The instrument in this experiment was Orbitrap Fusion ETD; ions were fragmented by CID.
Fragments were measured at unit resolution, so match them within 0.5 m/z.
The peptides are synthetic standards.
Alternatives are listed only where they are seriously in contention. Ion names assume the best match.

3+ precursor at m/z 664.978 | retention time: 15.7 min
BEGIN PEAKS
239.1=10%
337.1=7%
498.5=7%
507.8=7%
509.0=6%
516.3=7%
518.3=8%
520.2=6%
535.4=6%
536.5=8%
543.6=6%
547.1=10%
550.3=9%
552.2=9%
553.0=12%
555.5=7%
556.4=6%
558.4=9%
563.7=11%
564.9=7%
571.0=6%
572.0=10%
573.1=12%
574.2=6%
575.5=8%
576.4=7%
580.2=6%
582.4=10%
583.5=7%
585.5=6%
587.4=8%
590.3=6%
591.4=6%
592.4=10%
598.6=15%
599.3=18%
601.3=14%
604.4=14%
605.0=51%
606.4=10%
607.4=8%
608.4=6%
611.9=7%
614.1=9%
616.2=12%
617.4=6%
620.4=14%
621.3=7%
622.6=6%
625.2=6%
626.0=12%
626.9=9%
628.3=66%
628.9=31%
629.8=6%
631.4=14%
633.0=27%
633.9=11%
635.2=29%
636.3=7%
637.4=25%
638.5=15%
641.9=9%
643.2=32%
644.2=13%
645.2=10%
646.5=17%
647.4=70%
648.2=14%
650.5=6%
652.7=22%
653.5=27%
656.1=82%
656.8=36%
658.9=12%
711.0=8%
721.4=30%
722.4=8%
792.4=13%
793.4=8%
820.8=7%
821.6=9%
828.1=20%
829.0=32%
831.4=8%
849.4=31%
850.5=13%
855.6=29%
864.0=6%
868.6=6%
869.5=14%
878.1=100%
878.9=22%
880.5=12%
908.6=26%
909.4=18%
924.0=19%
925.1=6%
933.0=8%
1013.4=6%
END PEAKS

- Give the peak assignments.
  * 239.1 = b2
* 520.2 = y4
* 573.1 = b10^2
* 590.3 = y5-NH3
* 601.3 = b11^2
* 604.4 = y13^2
* 647.4 = y6-NH3
* 648.2 = y6-NH3+i
* 721.4 = y7
* 722.4 = y7+i
* 792.4 = y8
* 793.4 = y8+i
* 849.4 = y9
* 850.5 = y9+i
* 855.6 = b17^2
* 878.1 = y17^2
* 924.0 = b18^2

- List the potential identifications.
  THNC(cam)LC(cam)TGSLGAGGSVHHK
Reliability: 99%